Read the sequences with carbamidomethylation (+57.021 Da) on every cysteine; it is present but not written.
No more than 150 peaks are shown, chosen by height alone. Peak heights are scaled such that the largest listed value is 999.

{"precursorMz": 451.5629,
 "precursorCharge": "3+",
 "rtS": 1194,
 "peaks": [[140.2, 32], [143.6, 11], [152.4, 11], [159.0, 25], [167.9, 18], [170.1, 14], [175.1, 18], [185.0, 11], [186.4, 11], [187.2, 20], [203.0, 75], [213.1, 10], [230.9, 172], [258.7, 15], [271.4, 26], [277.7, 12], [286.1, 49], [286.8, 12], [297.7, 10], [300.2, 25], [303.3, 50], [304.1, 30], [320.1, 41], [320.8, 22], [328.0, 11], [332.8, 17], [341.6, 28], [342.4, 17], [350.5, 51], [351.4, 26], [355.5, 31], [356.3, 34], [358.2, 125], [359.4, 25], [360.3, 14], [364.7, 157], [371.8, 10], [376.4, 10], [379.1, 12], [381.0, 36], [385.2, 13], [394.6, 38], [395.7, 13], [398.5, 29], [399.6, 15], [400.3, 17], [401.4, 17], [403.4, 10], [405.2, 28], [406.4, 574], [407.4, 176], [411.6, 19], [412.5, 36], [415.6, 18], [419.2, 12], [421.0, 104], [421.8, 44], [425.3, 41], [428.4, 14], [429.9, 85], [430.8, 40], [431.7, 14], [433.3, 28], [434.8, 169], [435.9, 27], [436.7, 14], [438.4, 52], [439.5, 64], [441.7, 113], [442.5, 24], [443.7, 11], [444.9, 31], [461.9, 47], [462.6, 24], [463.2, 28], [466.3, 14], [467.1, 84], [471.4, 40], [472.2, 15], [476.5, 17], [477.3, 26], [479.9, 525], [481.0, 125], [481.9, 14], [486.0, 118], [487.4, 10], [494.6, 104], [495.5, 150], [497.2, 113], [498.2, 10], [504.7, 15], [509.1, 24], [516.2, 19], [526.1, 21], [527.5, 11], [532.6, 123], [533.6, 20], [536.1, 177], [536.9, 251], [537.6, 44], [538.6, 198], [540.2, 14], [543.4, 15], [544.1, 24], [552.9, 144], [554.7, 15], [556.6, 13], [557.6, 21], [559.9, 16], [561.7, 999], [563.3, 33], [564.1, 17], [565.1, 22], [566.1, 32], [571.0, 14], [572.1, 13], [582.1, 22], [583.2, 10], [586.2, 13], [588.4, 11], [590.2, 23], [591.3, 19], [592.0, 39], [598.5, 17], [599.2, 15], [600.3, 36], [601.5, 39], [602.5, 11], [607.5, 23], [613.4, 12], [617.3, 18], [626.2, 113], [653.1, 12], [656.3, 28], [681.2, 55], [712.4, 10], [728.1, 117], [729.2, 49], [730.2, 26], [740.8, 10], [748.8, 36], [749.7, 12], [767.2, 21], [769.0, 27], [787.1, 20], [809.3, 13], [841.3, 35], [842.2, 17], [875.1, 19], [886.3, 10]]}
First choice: TEEALKDVYER
Reliability: 99%
Could also be: none
Modified residues: none
Molecular formula: C58H93N15O22
Calculated monoisotopic mass: 1351.6620 Da
Mass error: +3.6 ppm
Bonds covered: 5 of 10
Source protein: DNA-directed RNA polymerase subunit beta (rpoB, A0A2T5IJE2)
Residues: 234-244
Organism: Trichococcus patagoniensis
Residues whose order the peaks leave open: A4-L5, K6-V8, Y9-R11
Identified fragments:
230.9 → b2
434.8 → b8-H2O++
467.1 → y3
497.2 → y8++
544.1 → b5
552.9 → y9-H2O++
561.7 → y9++
626.2 → y10++

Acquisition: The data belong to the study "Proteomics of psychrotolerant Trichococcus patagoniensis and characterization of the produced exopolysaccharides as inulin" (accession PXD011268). organism=Trichococcus patagoniensis. Sample conditions: strain: DSM 18806T; material: cells; treatment: growth at 0 °C; extract: French press lysate, in-gel tryptic digest; fraction: gel slice b. Enzyme used for proteolysis: trypsin. Fragmentation by CID; spectra measured on LTQ Orbitrap. Fragment tolerance: 0.5 m/z.